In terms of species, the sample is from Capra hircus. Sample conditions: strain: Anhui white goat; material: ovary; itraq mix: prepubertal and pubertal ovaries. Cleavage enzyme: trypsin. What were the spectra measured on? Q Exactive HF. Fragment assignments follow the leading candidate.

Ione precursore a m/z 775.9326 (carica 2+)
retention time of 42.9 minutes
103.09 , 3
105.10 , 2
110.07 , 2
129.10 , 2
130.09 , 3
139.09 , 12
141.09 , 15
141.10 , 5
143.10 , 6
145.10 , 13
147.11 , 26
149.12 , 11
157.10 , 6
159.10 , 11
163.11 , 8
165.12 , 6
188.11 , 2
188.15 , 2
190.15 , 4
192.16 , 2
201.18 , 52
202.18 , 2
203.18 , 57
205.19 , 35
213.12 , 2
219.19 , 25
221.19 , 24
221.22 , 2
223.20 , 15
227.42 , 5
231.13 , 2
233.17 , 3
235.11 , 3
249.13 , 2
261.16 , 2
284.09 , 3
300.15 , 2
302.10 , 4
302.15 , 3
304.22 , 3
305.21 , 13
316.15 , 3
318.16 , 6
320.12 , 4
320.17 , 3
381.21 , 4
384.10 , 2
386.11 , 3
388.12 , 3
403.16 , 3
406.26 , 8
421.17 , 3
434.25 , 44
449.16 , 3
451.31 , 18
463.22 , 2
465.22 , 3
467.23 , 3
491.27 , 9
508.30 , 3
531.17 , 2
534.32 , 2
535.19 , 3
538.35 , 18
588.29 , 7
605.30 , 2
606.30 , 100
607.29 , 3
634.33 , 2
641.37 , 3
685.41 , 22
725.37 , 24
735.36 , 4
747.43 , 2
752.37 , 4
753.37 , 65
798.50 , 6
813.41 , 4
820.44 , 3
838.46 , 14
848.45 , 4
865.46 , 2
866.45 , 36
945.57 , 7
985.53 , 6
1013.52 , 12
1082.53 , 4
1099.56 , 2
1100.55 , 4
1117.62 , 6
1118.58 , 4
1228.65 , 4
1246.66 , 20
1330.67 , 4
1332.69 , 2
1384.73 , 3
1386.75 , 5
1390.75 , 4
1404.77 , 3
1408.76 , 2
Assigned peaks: 305.21 (tag ion), 320.12 (int. GDF), 406.26 (a1), 434.25 (b1), 451.31 (y1), 491.27 (b2), 538.35 (y2), 588.29 (b3-H2O), 606.30 (b3), 685.41 (y3), 725.37 (a4), 735.36 (b4-H2O), 753.37 (b4), 798.50 (y4), 838.46 (a5), 848.45 (b5-H2O), 866.45 (b5), 945.57 (y5), 985.53 (a6), 1013.52 (b6), 1082.53 (b7-H2O), 1100.55 (b7), 1117.62 (y7)
Top hit: [+304.2054]-EGDFIFSK[+304.2054] [0.99]
PTMs: an iTRAQ 8-plex tag on the N-terminus and an iTRAQ 8-plex tag on K8
Formula: C58[13C]14H111N15[15N]2O20
Bond coverage: 7 of 7
Measured neutral mass: 1549.851 Da